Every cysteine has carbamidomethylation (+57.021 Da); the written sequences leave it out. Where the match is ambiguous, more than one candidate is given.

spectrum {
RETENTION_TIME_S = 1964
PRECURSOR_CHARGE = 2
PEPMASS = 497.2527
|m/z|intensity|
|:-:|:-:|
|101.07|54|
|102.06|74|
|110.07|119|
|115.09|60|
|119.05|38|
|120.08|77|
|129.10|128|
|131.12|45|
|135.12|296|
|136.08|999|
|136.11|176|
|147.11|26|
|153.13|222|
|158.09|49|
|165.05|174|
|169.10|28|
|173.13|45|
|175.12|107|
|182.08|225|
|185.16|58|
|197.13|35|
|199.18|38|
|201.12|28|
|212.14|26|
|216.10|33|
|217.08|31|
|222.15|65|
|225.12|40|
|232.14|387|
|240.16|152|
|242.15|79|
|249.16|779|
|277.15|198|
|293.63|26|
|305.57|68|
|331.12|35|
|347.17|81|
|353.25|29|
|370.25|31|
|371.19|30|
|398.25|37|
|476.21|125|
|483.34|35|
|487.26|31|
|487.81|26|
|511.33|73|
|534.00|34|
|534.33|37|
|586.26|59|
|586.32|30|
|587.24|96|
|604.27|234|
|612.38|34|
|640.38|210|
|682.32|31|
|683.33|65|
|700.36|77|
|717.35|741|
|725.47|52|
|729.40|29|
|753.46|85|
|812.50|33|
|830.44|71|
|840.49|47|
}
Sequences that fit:
1. YILQEDGR | 99%
Elemental formula: C43H68N12O15
Monoisotopic mass: 992.4927 Da
Error: -1.9 ppm
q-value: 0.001
Protein: Fibrillin-1 (Fbn1, Q61554)
Residues: 2476-2483
Species: Mus musculus
Termini: one end was not made by the enzyme
Residues the ladder does not order: none
Peak annotations:
m/z 101.07: imm Q
m/z 102.06: imm E
m/z 136.08: imm Y
m/z 158.09: y1-NH3
m/z 175.12: y1
m/z 232.14: y2
m/z 242.15: int(LQ)
m/z 249.16: a2
m/z 277.15: b2
m/z 293.63: y5-H2O(2+)
m/z 347.17: y3
m/z 371.19: int(LQE)
m/z 476.21: y4
m/z 586.26: y5-H2O
m/z 587.24: y5-NH3
m/z 604.27: y5
m/z 717.35: y6
m/z 830.44: y7

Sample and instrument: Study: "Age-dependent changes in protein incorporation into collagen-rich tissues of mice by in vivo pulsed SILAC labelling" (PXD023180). Sample origin: Mus musculus. Sample details: treatment: pulsed SILAC heavy lysine diet. Protein digestion was performed with trypsin. The experiment used HCD for fragmentation.